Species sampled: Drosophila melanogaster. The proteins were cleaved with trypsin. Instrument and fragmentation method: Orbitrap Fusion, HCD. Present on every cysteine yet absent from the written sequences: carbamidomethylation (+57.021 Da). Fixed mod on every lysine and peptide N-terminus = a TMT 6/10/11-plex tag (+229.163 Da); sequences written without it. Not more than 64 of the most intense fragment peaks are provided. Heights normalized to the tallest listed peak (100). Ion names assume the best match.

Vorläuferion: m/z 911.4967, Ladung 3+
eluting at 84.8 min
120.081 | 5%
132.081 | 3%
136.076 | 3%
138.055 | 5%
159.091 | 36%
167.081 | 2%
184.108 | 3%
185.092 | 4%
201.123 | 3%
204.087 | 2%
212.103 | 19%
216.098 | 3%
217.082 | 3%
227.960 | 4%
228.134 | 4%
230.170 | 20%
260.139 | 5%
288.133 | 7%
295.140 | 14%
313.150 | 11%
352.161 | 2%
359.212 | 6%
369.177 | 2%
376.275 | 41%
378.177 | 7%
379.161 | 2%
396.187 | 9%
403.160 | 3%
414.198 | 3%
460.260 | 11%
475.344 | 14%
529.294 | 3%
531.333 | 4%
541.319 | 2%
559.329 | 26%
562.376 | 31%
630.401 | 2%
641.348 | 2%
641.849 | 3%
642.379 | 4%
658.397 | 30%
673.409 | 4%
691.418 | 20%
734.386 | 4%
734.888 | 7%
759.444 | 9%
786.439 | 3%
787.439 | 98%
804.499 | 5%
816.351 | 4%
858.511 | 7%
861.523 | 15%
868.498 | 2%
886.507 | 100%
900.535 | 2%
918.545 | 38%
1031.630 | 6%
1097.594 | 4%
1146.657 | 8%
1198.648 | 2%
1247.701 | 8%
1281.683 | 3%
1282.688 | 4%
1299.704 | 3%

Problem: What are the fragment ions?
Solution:
y1+ +K	376.28
y2+ +V	475.34
y3+ +S	562.38
y4+ +E	691.42
y5+ +L	804.50
y6+ +G	861.52
y7+ +G	918.55
y8+ +I	1031.63
y9+ +D	1146.66
y10+ +T	1247.70
b1+ +E	359.21
b2+ +T	460.26
b3+ +V	559.33
b4+ +V	658.40
b5+ +E	787.44
b6+ +V	886.51
b8+ +PN	1097.59
b9+ +T	1198.65
b10+ +T	1299.70
y4-H2O+	673.41
y7-H2O+	900.54
b3-H2O+	541.32
b6-H2O+	868.50
b10-H2O+	1281.68
a3+	531.33
a4+	630.40
a5+	759.44
a6+	858.51
internal PN-CO	184.11
internal TV	201.12
internal PN	212.10
internal NT	216.10
internal TD	217.08
internal IGG	228.13
internal TW-CO	260.14
internal TW	288.13
internal PNT-H2O	295.14
internal PNT	313.15
internal WTD	403.16
internal PNTT	414.20
imm W	159.09
whole tag	230.17
b10-H2O+ M+1	1282.69

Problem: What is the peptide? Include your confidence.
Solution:
#1 ETVVEVPNTTWTDIGGLESVK: very high

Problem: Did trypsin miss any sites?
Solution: There are none.